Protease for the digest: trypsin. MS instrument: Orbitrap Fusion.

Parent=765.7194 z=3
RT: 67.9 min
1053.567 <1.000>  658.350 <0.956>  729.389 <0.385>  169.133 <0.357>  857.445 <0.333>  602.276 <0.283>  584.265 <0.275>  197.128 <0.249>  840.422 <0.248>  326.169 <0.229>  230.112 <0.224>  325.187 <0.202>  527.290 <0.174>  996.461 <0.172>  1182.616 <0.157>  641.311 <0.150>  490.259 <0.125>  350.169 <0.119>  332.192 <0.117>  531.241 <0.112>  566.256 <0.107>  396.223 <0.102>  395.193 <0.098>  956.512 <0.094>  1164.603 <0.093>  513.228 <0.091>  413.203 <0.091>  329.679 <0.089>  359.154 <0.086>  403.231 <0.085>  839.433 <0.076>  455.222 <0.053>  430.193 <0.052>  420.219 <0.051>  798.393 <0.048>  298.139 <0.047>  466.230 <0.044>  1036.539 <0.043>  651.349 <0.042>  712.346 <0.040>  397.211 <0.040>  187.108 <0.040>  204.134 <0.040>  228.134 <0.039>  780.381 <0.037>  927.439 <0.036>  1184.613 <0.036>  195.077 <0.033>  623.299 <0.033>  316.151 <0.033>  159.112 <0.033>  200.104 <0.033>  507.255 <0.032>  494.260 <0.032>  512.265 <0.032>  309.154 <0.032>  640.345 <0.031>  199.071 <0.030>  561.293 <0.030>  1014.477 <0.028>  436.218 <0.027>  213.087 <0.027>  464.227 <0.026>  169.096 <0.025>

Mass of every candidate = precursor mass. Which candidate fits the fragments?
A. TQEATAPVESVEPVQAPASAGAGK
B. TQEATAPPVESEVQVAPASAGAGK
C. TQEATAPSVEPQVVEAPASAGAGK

TQEATAPVESVEPVQAPASAGAGK, candidate A.

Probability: 99%
Fragment assignments: 169.096 -> internal-AP; 169.133 -> internal-PV-CO; 187.108 -> y2-NH3; 197.128 -> internal-PV; 200.104 -> internal-QA; 204.134 -> y2; 213.087 -> b2-NH3; 228.134 -> internal-VQ; 230.112 -> b2; 298.139 -> internal-VES-H2O; 316.151 -> internal-VES; 325.187 -> internal-PVQ; 326.169 -> internal-PVE; 329.679 -> y8++; 332.192 -> y4; 359.154 -> b3; 396.223 -> internal-PVQA; 403.231 -> y5; 413.203 -> internal-PVES; 420.219 -> y10-H2O++; 430.193 -> b4; 455.222 -> internal-PASAGA; 490.259 -> y6; 513.228 -> b5-H2O; 527.290 -> y12++; 531.241 -> b5; 561.293 -> y7; 584.265 -> b6-H2O; 602.276 -> b6; 640.345 -> y8-H2O; 641.311 -> internal-PVESVE; 658.350 -> y8; 729.389 -> y9; 780.381 -> b8-H2O; 798.393 -> b8; 839.433 -> y10-H2O; 840.422 -> y10-NH3; 857.445 -> y10; 927.439 -> b9; 956.512 -> y11; 996.461 -> b10-H2O; 1014.477 -> b10; 1036.539 -> y12-NH3; 1053.567 -> y12; 1164.603 -> y13-H2O; 1182.616 -> y13